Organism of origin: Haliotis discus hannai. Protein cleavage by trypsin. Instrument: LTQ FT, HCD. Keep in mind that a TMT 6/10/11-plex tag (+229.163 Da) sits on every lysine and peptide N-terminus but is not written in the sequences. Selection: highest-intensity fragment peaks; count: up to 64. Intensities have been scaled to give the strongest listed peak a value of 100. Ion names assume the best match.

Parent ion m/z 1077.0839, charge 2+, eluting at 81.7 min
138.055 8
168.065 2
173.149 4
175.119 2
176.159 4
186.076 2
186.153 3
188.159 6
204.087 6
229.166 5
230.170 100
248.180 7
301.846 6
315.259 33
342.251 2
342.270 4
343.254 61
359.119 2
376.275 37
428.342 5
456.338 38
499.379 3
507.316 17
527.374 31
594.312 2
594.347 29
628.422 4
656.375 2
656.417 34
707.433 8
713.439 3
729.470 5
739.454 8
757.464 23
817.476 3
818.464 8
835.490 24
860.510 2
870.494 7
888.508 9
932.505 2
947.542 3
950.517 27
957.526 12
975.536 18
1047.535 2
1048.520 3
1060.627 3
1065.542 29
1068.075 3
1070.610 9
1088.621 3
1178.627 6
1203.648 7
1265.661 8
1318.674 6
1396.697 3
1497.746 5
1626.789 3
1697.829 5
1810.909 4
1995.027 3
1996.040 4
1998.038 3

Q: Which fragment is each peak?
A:
- 230.17: tag ion
- 315.26: a1
- 343.25: b1
- 359.12: N(deam)DQ internal
- 376.28: y1
- 428.34: a2
- 456.34: b2
- 499.38: a3
- 507.32: y2
- 527.37: b3
- 594.35: y3
- 628.42: a4
- 656.42: b4
- 707.43: y4
- 729.47: a5
- 739.45: b5-H2O
- 757.46: b5
- 817.48: y5-H2O
- 818.46: y5-NH3
- 835.49: y5
- 860.51: a6
- 870.49: b6-H2O
- 888.51: b6
- 932.51: y6-H2O
- 947.54: a7
- 950.52: y6
- 957.53: b7-H2O
- 975.54: b7
- 1047.54: y7-H2O
- 1048.52: y7-NH3
- 1060.63: a8
- 1065.54: y7
- 1068.08: precursor-H2O²⁺
- 1070.61: b8-H2O
- 1088.62: b8
- 1178.63: y8
- 1203.65: b9
- 1265.66: y9
- 1318.67: b10
- 1396.70: y10
- 1497.75: y11
- 1626.79: y12
- 1697.83: y13
- 1810.91: y14

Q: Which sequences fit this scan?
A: ILAETMSIN(deam)DQLSMK [0.99]

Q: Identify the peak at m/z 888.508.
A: The peak at m/z 888.508 comes from b6, that is, the first 6 residues (ILAETM), charge 1+.

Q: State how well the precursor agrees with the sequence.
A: The error is +0.3 ppm relative to the theoretical m/z of 1077.0835.